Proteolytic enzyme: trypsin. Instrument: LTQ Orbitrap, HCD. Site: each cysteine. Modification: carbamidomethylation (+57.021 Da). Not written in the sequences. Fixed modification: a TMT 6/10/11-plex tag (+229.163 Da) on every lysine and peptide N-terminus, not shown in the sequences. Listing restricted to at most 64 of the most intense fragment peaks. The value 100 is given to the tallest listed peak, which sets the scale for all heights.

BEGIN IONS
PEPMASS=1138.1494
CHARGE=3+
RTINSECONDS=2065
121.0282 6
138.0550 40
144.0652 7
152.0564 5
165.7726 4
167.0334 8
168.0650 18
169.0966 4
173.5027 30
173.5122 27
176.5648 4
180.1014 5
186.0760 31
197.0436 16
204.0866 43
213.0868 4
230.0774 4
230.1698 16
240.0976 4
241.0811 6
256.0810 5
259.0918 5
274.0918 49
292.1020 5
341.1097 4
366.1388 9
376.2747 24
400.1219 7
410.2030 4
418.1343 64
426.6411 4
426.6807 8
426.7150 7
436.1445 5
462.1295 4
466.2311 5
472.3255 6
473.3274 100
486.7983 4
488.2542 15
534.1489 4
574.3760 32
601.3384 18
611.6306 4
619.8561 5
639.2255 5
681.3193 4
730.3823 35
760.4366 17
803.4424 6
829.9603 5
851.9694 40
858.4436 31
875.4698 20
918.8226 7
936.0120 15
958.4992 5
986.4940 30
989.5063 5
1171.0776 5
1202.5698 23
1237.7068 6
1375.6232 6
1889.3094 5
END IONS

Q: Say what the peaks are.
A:
m/z 473.3274: y2
m/z 730.3823: b4
m/z 574.3760: y3
m/z 858.4436: b5
m/z 986.4940: b6
m/z 376.2747: y1
m/z 1202.5698: b8
m/z 875.4698: y6
m/z 601.3384: b3
m/z 760.4366: y5
m/z 230.1698: intact tag
m/z 488.2542: b2
m/z 989.5063: y7
m/z 958.4992: a6
m/z 534.1489: internal DCEE
m/z 462.1295: internal GDCE

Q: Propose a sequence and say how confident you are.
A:
1. EELEQQTDGDCEEDEEEENDGETPK | 99%